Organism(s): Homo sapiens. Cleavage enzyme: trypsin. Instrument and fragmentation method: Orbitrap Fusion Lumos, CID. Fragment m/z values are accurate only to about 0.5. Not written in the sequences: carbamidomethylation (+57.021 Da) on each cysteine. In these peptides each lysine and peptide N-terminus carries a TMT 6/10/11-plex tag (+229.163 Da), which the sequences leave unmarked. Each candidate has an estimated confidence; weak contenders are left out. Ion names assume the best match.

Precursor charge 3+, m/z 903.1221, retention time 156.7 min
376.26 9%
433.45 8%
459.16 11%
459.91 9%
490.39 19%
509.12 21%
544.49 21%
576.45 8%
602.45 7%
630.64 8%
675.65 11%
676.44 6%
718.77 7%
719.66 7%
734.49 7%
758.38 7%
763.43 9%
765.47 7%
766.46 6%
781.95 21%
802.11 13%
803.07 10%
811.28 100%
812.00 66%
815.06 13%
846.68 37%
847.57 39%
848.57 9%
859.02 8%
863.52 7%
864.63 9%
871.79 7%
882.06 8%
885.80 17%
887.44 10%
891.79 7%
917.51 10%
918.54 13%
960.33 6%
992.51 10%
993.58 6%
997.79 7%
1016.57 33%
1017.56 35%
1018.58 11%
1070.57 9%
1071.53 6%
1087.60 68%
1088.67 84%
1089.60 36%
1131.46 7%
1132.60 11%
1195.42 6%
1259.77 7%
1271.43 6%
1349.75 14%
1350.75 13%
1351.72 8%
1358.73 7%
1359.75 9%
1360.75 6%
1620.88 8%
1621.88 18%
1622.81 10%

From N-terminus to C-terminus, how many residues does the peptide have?
It contains 21 residues.

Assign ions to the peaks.
m/z 376.26: y1
m/z 433.45: y2
m/z 490.39: y3
m/z 734.49: y5
m/z 863.52: y6
m/z 992.51: y7
m/z 1349.75: y10
m/z 675.65: y10++
m/z 718.77: y11++
m/z 1620.88: y13
m/z 811.28: y13++
m/z 846.68: y14++
m/z 602.45: b3
m/z 917.51: b6
m/z 1016.57: b7
m/z 1087.60: b8
m/z 1358.73: b11
m/z 1070.57: b8-NH3
m/z 544.49: b8++ or y8-H2O++
m/z 802.11: b13++ or y13-H2O++
m/z 993.58: y7 isotope
m/z 1071.53: b8-NH3 isotope
m/z 1350.75: y10 isotope

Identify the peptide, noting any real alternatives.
{"FPQDEAVAPSSPFLEEDEGGK": 0.99}

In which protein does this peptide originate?
RAB6A-GEF complex partner protein 2 (RGP1, Q92546), residues 169 to 189.

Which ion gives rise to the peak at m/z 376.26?
m/z 376.26 is assigned as y1, that is, the last residue (K), charge 1+.

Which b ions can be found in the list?
b3, b6, b7, b8 and b11.

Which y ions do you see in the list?
y1, y2, y3, y5, y6, y7, y10, y11, y13 and y14.